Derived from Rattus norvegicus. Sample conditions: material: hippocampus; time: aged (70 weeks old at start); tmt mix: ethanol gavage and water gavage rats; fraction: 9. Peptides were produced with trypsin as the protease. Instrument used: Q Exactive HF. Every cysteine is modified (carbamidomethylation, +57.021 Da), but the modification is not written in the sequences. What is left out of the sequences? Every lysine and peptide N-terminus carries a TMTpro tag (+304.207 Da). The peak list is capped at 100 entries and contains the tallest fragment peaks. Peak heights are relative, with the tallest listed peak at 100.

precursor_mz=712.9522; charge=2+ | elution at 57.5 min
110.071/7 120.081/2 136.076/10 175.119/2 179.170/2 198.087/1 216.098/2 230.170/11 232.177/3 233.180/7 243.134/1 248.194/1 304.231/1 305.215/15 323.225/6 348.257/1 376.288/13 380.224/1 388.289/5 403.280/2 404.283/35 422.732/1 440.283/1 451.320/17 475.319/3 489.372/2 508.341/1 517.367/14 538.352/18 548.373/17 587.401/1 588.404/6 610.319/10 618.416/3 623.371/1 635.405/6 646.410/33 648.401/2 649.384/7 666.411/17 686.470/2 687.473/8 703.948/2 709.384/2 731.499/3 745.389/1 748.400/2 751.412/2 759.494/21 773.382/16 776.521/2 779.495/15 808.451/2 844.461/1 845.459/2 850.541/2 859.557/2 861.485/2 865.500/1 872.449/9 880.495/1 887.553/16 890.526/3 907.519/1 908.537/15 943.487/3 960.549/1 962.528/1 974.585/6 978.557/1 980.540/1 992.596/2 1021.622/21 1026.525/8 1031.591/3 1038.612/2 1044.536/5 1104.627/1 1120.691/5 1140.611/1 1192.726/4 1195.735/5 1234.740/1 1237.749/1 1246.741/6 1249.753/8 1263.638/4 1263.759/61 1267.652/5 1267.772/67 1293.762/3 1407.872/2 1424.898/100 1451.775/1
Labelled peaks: 305.215: tag ion; 376.288: a1; 404.283: b1; 451.320: y1; 489.372: a2; 517.367: b2; 538.352: y2; 618.416: a3; 646.410: b3; 648.401: y3-18; 649.384: y3-17; 666.411: y3; 703.948: parent-18^2; 731.499: a4; 759.494: b4; 779.495: y4; 859.557: a5; 887.553: b5; 890.526: y5-18; 908.537: y5; 974.585: b6; 1021.622: y6; 1424.898: parent
Best match: VIEIQSK (0.50) or VLELQSK (0.50)
These differ only by I and L, which have the same mass.
Measured neutral mass: 1423.890 Da